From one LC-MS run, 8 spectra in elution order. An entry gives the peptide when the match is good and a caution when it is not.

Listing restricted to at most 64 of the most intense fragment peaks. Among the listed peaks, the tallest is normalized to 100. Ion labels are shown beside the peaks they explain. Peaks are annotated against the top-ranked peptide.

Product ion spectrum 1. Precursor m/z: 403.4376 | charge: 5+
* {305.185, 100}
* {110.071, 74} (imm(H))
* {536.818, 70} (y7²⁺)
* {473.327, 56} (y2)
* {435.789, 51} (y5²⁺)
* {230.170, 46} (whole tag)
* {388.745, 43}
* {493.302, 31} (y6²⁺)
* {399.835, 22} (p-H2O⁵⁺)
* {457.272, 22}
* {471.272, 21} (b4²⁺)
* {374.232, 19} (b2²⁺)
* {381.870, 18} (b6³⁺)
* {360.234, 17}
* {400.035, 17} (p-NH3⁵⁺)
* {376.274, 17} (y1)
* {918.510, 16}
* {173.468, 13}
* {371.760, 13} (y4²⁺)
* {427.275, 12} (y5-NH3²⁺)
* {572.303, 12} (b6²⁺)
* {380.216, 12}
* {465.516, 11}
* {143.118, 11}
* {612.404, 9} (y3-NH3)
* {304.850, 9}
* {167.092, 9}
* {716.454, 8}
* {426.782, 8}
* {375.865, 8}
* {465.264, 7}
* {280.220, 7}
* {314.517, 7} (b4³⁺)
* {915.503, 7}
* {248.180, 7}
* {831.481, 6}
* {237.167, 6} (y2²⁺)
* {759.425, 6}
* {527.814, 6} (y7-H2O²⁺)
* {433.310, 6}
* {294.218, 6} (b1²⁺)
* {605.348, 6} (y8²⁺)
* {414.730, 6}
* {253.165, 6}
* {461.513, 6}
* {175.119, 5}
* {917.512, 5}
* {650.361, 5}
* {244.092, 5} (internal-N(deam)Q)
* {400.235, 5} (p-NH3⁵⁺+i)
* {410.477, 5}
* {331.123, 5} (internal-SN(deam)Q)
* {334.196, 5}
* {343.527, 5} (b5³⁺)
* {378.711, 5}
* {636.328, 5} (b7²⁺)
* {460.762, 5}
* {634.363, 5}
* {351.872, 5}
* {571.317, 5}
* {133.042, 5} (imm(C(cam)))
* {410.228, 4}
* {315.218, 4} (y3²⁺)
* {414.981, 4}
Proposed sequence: (tmt)-K(tmt)C(cam)GHSN(deam)QLRPK(tmt) (secure)

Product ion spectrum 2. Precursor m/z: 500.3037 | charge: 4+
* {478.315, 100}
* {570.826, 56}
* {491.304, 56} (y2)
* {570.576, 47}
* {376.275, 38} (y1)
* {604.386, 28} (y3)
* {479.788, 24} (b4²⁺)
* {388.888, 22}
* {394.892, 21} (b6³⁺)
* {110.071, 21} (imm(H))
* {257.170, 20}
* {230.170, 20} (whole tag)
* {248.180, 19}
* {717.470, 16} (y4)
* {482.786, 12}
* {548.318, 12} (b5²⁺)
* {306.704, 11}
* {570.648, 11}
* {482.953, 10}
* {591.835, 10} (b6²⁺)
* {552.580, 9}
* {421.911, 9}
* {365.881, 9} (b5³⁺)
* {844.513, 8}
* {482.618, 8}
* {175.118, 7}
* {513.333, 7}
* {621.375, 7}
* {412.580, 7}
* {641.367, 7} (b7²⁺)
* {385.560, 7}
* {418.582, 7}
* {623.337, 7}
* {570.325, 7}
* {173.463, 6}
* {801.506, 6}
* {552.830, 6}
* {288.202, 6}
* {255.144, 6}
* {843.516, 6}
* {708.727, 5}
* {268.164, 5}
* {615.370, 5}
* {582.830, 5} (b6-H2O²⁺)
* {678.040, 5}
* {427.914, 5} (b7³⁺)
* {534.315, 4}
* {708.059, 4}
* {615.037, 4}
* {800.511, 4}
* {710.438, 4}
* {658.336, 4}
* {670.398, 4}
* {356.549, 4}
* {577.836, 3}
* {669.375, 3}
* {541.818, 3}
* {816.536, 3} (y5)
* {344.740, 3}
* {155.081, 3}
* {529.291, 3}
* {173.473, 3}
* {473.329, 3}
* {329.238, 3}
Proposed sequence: (tmt)-D(cam)K(tmt)AQHSVILDK(tmt) (uncertain); (tmt)-DK(tmt)AQH(cam)SVILDK(tmt) (outside chance)
Localization is not certain.

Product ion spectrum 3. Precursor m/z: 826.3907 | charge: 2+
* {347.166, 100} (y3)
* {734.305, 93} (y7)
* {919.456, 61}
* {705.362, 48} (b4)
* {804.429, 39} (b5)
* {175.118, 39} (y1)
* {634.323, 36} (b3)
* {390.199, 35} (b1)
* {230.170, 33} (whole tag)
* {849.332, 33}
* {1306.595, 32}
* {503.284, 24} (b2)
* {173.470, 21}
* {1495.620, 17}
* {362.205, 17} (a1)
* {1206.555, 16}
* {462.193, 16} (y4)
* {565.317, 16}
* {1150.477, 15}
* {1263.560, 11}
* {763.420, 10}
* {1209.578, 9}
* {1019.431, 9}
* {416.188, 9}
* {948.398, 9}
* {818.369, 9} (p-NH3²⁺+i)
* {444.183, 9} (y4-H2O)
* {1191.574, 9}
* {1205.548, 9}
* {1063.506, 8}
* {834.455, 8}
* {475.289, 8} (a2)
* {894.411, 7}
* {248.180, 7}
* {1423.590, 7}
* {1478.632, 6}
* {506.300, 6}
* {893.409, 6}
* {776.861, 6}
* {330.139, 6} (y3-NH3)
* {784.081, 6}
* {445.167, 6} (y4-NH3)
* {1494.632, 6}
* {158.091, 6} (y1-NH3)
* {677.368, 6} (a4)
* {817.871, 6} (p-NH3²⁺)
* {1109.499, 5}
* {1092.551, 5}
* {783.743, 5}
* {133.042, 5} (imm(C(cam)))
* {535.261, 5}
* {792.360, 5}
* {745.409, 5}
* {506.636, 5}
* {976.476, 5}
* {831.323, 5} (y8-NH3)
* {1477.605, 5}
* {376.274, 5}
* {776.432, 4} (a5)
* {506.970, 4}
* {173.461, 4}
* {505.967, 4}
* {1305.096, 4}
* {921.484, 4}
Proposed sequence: (tmt)-C(cam)IMAVNGSQN(deam)GDR (probable); (tmt)-C(cam)IMAVN(deam)GSQNGDR (outside chance)
Localization is not certain.

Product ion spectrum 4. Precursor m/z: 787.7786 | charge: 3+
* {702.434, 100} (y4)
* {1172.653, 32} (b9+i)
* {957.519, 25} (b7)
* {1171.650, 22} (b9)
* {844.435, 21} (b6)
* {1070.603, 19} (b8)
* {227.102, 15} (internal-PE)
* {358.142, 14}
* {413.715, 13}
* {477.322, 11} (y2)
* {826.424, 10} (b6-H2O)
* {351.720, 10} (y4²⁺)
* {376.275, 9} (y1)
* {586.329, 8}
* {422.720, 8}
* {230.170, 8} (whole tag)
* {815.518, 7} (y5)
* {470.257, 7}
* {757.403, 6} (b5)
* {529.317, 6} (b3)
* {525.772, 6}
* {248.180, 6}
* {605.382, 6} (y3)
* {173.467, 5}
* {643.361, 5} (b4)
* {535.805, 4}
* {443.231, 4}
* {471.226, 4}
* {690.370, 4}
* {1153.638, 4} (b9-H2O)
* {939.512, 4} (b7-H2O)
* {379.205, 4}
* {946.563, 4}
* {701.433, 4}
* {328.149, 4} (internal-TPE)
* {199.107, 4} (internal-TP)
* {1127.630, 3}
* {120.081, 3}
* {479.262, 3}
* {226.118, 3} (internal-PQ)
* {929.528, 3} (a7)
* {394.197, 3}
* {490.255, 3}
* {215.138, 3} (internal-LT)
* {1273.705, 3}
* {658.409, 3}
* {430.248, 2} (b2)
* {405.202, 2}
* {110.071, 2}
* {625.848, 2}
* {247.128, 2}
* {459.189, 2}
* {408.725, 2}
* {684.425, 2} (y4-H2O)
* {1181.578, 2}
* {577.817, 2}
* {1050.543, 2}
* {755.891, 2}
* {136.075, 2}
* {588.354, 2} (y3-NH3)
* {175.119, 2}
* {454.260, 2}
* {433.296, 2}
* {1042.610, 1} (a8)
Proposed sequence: (tmt)-EAVNNSLLTPEM(ox)IPQTK(tmt) via the M+2 peak (probable); (tmt)-EAVNNSLLTP(ox)EMIPQTK(tmt) via the M+2 peak (outside chance)
Localization is not certain.

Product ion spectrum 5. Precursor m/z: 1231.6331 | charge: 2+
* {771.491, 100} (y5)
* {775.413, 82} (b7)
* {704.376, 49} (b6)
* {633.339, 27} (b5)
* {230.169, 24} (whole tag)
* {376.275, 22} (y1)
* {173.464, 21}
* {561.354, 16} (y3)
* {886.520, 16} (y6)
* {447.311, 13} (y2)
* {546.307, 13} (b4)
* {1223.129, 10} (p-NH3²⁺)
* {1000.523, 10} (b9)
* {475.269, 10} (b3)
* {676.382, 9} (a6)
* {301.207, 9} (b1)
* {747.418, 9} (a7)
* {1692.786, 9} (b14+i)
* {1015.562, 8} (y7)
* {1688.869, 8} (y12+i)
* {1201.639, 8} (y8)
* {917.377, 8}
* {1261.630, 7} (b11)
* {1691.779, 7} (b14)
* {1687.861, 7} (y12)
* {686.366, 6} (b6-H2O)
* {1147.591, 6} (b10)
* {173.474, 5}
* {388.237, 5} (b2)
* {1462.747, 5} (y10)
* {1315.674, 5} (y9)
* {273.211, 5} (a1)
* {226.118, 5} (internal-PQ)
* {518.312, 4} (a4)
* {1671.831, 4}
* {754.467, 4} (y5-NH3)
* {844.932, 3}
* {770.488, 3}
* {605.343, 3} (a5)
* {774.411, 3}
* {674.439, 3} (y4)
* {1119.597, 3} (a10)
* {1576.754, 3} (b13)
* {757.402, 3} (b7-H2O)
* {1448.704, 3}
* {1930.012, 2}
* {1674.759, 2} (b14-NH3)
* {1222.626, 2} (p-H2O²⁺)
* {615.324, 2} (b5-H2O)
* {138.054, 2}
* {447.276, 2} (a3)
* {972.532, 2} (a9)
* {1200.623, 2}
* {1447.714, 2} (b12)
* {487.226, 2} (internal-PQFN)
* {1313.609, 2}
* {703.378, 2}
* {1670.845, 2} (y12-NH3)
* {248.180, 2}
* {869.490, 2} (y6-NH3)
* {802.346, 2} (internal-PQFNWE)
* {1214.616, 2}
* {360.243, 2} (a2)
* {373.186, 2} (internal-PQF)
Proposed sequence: (tmt)-ASSASAAPQFNWEDPLNAK(tmt) (secure)

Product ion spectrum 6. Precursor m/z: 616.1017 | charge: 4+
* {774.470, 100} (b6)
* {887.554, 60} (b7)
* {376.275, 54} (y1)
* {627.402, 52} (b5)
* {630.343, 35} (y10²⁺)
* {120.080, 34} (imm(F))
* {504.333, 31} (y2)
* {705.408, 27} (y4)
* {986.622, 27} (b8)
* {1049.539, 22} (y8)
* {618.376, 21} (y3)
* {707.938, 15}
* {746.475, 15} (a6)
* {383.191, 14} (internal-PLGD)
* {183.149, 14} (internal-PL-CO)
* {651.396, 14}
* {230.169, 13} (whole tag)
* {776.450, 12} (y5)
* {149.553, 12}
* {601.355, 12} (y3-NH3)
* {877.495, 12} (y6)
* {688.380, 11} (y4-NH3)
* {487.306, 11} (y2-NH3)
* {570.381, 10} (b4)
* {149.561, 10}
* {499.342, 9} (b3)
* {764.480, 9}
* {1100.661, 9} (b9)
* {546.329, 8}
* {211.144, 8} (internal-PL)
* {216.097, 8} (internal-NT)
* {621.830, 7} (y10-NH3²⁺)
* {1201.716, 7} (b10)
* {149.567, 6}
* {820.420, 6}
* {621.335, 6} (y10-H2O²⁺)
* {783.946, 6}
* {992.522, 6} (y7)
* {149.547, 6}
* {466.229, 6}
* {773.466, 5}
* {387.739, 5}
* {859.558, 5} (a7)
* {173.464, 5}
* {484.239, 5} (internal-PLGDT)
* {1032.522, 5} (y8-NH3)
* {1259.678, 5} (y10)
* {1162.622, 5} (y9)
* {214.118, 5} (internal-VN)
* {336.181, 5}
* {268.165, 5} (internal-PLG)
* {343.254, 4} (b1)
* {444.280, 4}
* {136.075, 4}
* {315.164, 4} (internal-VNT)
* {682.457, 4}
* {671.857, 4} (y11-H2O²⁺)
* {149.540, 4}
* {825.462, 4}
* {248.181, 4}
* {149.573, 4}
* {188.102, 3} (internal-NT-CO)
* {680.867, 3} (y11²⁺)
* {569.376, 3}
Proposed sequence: (tmt)-LGVAGFIVNTPLGDTASNQK(tmt) via the M+1 peak (secure)

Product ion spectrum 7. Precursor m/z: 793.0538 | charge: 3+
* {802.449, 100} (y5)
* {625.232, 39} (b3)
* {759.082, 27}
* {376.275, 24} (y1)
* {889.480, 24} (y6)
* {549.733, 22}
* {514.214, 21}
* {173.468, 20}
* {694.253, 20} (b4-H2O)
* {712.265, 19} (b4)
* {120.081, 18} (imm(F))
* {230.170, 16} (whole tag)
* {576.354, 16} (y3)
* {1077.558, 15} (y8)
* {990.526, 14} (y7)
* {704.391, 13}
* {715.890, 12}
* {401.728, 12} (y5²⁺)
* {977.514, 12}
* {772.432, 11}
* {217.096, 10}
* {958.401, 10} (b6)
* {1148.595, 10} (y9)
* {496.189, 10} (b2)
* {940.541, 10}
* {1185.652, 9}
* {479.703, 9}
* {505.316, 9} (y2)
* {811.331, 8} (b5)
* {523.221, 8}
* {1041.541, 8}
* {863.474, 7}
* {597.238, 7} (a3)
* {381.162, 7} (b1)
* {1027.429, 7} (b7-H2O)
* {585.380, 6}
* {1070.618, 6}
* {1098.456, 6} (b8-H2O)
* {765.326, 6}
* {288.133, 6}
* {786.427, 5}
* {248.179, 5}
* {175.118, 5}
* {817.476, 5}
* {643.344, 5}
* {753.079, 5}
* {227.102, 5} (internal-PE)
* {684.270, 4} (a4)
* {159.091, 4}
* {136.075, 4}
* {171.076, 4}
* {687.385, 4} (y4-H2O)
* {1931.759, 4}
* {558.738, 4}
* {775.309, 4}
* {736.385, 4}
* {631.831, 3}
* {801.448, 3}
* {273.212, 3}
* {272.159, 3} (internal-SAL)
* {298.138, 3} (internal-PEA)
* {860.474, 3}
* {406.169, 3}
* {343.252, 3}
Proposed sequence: (tmt)-C(triox)DESVFSALASTSPEAEK(tmt) (probable)

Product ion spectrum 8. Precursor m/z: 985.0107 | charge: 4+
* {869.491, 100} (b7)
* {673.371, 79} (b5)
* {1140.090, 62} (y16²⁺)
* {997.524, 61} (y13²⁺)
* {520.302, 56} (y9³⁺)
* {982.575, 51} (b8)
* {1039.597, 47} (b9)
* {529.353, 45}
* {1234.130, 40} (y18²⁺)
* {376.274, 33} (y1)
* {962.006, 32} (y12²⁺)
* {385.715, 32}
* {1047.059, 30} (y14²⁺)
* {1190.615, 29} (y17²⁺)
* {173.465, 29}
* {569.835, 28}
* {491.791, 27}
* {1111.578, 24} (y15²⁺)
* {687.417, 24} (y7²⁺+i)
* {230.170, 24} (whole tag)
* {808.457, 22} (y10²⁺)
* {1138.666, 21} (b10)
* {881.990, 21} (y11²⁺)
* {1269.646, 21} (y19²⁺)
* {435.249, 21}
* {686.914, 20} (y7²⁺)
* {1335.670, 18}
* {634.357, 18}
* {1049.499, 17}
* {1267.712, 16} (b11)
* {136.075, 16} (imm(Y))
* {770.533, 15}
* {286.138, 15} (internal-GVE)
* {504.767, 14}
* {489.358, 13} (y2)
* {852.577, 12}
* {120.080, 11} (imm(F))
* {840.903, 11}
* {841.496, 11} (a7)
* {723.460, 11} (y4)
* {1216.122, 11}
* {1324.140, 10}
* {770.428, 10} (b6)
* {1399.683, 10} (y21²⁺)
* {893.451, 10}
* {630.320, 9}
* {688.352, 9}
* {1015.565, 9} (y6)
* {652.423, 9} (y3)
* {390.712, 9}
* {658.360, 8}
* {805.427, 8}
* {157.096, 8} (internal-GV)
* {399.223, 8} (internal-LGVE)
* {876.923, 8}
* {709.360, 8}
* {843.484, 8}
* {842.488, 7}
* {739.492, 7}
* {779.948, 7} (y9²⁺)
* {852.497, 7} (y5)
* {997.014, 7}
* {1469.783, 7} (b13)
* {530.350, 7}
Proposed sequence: (tmt)-LSGADPVLGVEMASTGEVAC(cam)FGADK(tmt)YEAYLK(tmt) via the M+1 peak (secure)

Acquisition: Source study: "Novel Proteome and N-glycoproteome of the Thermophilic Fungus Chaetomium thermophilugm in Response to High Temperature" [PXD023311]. Derived from Thermochaetoides thermophila. Digestion enzyme: trypsin. Instrument and fragmentation method: Q Exactive Plus, HCD.